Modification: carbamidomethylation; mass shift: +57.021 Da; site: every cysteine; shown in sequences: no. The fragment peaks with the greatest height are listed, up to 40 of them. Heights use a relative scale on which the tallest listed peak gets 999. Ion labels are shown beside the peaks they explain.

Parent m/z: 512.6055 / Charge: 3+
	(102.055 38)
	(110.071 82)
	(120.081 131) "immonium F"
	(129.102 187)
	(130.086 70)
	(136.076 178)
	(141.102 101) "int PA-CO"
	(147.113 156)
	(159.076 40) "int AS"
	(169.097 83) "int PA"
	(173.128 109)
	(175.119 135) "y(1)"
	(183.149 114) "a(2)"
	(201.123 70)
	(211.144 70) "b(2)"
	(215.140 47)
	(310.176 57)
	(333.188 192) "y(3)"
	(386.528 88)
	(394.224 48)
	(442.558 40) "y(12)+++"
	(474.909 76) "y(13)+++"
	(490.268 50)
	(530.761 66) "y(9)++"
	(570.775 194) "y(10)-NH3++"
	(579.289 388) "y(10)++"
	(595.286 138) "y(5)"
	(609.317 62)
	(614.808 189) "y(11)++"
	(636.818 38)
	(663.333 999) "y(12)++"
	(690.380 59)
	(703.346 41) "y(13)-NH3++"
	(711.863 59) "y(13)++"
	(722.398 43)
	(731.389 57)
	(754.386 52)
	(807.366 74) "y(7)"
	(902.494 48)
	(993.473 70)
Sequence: IPPAPPRPDFDASR - very strong, 99%
Mods: none
Elemental formula: C69H106N20O20
Error: +3.5 ppm
Bonds covered: 9 of 13
Precursor neutral mass: 1534.795 Da
Order taken from the database: P6-R7, P8-D9, F10-D11, A12-S13

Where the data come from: Experimental condition: run type: standard. Precursor fragmentation: HCD. Material: synthetic peptides.